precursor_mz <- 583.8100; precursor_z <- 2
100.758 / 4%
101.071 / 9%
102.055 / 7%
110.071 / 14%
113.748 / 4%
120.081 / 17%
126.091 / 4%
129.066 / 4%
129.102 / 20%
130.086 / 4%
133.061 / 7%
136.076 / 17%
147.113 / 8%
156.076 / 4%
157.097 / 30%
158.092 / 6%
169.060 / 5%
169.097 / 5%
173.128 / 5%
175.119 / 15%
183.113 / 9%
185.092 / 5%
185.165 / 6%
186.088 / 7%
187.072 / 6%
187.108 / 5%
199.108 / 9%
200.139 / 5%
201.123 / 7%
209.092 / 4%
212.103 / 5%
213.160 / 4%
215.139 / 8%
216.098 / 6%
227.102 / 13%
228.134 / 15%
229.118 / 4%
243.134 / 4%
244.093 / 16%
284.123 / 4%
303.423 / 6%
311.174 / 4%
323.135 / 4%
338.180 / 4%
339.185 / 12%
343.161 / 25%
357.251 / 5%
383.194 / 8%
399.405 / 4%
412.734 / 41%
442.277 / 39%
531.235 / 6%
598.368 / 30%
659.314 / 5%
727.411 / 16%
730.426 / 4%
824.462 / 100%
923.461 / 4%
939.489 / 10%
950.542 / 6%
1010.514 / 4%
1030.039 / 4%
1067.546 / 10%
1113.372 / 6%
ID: VGADPEGVPGLR, probability 0.99
PTMs: none
Elemental formula: C50H83N15O17
Calculated mass: 1165.6091 Da
Error: -3.2 ppm
Matched intensity: 65%
Bonds covered: 8 of 11
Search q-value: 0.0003
From protein: UPF0301 protein Rv0038 (Rv0038, P9WFK5)
Location: 100-111
Species: Mycobacterium tuberculosis
Peak identities:
internal GA-CO	101.071
imm(E)	102.055
internal GA	129.066
a_2	129.102
b_2	157.097
y_1-NH3	158.092
y_1	175.119
internal AD	187.072
internal PE-CO	199.108
a_3	200.139
internal PE-H2O	209.092
internal PE	227.102
b_3	228.134
internal GAD	244.093
internal ADP	284.123
internal GVPG	311.174
b_4	343.161
internal PEGV	383.194
y_8++	412.734
y_4	442.277
y_6	598.368
y_7	727.411
y_8	824.462
y_9	939.489
y_11	1067.546

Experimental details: Species in the dataset: Homo sapiens and Mycobacterium tuberculosis H37Rv. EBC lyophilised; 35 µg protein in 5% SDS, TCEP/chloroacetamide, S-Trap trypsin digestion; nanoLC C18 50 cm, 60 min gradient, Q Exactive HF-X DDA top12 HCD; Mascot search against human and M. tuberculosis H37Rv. The sample was digested using trypsin. What were the spectra measured on? Q Exactive HF-X.